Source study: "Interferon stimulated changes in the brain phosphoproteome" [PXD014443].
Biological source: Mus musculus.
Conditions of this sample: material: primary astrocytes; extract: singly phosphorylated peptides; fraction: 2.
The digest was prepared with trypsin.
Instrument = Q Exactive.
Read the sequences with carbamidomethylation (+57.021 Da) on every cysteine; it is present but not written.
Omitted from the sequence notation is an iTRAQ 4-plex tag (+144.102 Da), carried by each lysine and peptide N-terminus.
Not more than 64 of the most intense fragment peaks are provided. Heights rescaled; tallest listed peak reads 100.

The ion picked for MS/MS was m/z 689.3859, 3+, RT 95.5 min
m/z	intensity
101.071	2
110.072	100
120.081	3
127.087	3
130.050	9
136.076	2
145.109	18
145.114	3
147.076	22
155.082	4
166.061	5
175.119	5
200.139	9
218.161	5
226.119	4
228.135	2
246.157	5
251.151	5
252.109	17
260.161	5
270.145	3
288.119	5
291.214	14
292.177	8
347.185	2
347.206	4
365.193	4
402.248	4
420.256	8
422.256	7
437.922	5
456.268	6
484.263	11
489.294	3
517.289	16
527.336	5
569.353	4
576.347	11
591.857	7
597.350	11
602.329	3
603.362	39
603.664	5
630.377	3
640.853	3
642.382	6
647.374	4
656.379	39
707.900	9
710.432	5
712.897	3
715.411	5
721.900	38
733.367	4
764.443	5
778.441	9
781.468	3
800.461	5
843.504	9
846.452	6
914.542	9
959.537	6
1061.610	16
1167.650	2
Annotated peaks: [(147.076, "y1 +Q"), (260.161, "y2 +L"), (246.157, "b1 +T"), (347.206, "b2 +T"), (484.263, "b3 +H"), (597.350, "b4 +L"), (710.432, "b5 +I"), (781.468, "b6 +A"), (527.336, "b7++ +K"), (591.857, "b8++ +E"), (656.379, "b9++ +E"), (721.900, "b10++ +M"), (778.441, "b11++ +I"), (130.050, "y1-NH3"), (647.374, "b9-H2O++"), (712.897, "b10-H2O++"), (218.161, "a1"), (456.268, "a3"), (569.353, "a4"), (200.139, "internal NL-CO"), (228.135, "internal NL"), (251.151, "internal HL"), (252.109, "internal HN"), (365.193, "internal IHN"), (402.248, "internal KE"), (602.329, "internal AKEE"), (101.071, "immonium Q"), (110.072, "immonium H"), (145.109, "intact tag")]
Call: TTHLIAKEEMIHNLQ
Confidence: near certain
Mods: only the fixed ones
Calculated monoisotopic mass: 2065.1234 Da
Error: +6.0 ppm
Intensity explained: 60%
Protein: 26S proteasome non-ATPase regulatory subunit 12 (Psmd12, Q9D8W5)
Observed mass: 2065.136 Da
Residues the ladder does not order: H12-N13